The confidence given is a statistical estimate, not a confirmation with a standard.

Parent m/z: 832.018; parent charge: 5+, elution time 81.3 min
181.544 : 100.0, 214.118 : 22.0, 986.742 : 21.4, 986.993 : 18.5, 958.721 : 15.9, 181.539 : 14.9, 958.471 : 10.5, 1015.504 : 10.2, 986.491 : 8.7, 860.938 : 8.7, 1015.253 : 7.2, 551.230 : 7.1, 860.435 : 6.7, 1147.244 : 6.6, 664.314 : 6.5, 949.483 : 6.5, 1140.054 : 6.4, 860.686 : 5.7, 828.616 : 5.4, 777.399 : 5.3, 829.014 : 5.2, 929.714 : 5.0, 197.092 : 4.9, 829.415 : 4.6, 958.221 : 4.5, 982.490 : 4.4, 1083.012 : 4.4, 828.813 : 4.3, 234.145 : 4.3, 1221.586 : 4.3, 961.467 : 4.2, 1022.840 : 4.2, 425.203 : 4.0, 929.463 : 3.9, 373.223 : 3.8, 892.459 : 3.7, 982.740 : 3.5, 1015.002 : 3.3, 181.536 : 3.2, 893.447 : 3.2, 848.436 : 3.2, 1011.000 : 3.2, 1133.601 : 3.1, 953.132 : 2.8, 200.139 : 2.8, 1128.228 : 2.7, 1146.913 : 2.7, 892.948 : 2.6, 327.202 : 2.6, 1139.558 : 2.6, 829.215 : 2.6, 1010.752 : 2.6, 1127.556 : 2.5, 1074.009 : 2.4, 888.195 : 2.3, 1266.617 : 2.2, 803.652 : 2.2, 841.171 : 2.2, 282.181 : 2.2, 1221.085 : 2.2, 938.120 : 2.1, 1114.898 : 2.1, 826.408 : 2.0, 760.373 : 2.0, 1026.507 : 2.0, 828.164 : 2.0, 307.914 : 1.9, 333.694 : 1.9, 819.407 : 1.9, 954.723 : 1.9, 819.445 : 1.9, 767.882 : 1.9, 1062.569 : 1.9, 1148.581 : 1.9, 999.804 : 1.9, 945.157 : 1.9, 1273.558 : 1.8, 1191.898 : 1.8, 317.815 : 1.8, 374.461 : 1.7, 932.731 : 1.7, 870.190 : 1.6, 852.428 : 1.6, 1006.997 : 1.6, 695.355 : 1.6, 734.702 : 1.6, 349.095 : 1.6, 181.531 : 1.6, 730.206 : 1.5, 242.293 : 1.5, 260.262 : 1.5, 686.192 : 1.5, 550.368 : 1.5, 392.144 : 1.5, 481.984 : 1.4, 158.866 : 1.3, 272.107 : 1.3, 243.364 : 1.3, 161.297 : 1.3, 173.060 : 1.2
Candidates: {"VNIDFEPFKPINTSLYLC(cam)DNKFHTEALTALLSDDSK": "90%"}
Modified residues: carbamidomethylation on C18
Molecular formula: C187H287N45O60S
Bonds covered: 15 of 35
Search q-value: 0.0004
Organism: Homo sapiens
Precursor neutral mass: 4155.054 Da
Fragment ions: b2-NH3 197.092, b2 214.118, y2 234.145, b3 327.202, b4-NH3 425.203, y5 551.230, y6 664.314, y7-NH3 760.373, y7 777.399, parent-NH3^5 828.616, parent-NH3^5 13C 828.813, parent-NH3^5 13C2 829.014, parent-NH3^5 13C3 829.215, y8 848.436, y9 949.483, y27+++ 1022.840, y10 1062.569, y19-H2O++ 1074.009, y19++ 1083.012, y11 1133.601, y20++ 1139.558, y20++ 13C 1140.054, y30+++ 1146.913, y30+++ 13C 1147.244, y21++ 1221.085, y21++ 13C 1221.586

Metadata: Species sampled: Homo sapiens. The protease used was trypsin. Spectrometer: Orbitrap Eclipse.